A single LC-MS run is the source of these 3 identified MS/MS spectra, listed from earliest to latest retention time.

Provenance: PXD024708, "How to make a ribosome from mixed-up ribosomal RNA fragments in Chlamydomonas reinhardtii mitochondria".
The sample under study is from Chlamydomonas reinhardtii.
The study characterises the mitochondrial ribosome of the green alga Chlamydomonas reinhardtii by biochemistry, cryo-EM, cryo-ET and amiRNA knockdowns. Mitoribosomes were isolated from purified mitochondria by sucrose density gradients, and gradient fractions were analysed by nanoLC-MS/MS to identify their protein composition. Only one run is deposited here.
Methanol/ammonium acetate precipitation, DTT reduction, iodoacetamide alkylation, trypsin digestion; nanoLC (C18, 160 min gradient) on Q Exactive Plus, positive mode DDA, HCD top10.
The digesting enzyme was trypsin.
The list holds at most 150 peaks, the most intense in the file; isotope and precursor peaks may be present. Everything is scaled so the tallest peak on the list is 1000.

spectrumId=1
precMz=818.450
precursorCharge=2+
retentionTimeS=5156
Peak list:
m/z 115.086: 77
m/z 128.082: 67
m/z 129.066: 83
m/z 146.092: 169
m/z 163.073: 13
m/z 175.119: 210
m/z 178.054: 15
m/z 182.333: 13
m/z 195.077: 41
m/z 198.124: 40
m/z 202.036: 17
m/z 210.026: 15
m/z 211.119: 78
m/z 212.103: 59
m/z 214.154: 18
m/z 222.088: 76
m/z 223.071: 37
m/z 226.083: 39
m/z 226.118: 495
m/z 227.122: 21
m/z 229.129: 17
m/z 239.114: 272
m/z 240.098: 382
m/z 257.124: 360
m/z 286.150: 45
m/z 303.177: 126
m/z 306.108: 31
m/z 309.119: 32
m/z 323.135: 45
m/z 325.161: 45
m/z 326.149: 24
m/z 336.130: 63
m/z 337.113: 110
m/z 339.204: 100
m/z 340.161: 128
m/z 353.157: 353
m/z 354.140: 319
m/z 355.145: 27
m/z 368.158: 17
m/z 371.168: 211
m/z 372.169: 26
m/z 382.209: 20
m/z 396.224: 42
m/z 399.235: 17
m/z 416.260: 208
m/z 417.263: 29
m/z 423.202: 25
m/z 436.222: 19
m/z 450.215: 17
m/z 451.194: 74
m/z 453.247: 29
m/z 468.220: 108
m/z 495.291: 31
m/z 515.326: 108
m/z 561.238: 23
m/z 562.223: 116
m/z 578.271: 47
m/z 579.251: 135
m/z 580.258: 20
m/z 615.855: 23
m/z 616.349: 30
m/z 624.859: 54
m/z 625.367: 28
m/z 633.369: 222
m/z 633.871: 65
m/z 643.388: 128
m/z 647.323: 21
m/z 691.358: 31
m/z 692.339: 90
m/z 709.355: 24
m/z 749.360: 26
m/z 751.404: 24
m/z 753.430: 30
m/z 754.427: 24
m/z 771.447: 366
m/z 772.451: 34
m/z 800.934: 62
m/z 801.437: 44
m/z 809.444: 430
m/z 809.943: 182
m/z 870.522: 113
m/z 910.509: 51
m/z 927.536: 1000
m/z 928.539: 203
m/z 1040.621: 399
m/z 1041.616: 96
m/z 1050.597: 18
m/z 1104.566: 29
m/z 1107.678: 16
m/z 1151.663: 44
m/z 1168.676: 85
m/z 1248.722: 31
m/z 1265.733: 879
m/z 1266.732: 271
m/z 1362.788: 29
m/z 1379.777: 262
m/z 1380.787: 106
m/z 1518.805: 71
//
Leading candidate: QQNPQLGVQQVLQR, confident
Modified residues: none
Theoretical neutral mass: 1634.8853 Da
What each peak is: 175.12: y(1), 198.12: int. PQ-CO, 212.10: int. NP, 226.12: int. PQ, 227.12: int. PQ M+1, 229.13: a(2), 239.11: b(2)-H2O, 240.10: b(2)-NH3, 257.12: b(2), 286.15: y(2)-NH3, 303.18: y(2), 339.20: int. PQL, 340.16: int. QNP, 353.16: b(3)-H2O, 354.14: b(3)-NH3, 355.15: b(3)-NH3 M+1, 371.17: b(3), 372.17: b(3) M+1, 396.22: int. PQLG, 399.24: y(3)-NH3, 416.26: y(3), 417.26: y(3) M+1, 451.19: b(4)-NH3, 453.25: int. NPQL, 468.22: b(4), 495.29: int. PQLGV, 515.33: y(4), 578.27: b(5)-H2O, 579.25: b(5)-NH3, 580.26: b(5)-NH3 M+1, 624.86: y(11)-NH3++, 633.37: y(11)++, 633.87: y(11)++ M+1, 643.39: y(5), 691.36: b(6)-H2O, 692.34: b(6)-NH3, 709.36: b(6), 749.36: b(7)-NH3, 771.45: y(6), 772.45: y(6) M+1, 809.44: precursor-H2O++, 809.94: precursor-H2O++ M+1, 870.52: y(7), 910.51: y(8)-NH3, 927.54: y(8), 928.54: y(8) M+1, 1040.62: y(9), 1041.62: y(9) M+1, 1151.66: y(10)-NH3, 1168.68: y(10), 1265.73: y(11), 1266.73: y(11) M+1, 1379.78: y(12), 1380.79: y(12) M+1

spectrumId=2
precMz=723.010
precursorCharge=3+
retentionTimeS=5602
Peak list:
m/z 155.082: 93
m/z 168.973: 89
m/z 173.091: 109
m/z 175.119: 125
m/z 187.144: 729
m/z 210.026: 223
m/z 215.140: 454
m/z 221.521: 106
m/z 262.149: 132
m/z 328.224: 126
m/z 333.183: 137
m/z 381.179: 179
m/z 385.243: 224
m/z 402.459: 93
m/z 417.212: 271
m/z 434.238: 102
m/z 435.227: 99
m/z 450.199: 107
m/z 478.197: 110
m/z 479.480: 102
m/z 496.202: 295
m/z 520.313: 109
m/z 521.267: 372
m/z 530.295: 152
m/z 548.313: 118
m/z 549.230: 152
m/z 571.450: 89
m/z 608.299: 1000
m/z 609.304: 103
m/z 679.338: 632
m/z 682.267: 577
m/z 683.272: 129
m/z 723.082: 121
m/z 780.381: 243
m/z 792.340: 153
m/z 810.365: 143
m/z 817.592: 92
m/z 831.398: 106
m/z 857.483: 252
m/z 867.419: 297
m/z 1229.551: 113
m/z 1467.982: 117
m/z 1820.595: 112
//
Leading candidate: TILGYPGPEDADASTASSTASR, confident
Modified residues: none
Theoretical neutral mass: 2166.0077 Da
What each peak is: 155.08: int. PG, 173.09: int. TA, 175.12: y(1), 187.14: a(2), 215.14: b(2), 262.15: y(2), 328.22: b(3), 333.18: y(3), 381.18: int. PGPE, 385.24: b(4), 417.21: y(4)-NH3, 434.24: y(4), 496.20: int. PGPED, 520.31: a(5), 521.27: y(5), 530.30: b(5)-H2O, 548.31: b(5), 608.30: y(6), 609.30: y(6) M+1, 679.34: y(7), 780.38: y(8), 810.37: y(17)++, 867.42: y(9), 1229.55: b(12)

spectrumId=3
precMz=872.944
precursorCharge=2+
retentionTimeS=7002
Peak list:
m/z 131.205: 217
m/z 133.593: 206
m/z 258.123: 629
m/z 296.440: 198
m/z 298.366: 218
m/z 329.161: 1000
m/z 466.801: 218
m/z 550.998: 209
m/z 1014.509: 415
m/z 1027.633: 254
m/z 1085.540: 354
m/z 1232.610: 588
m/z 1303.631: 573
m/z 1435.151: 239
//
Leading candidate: WAALAFATFGPHGPSSK, fairly confident
Modified residues: none
Theoretical neutral mass: 1743.8733 Da
What each peak is: 258.12: b(2), 329.16: b(3), 1014.51: y(10), 1085.54: y(11), 1232.61: y(12), 1303.63: y(13)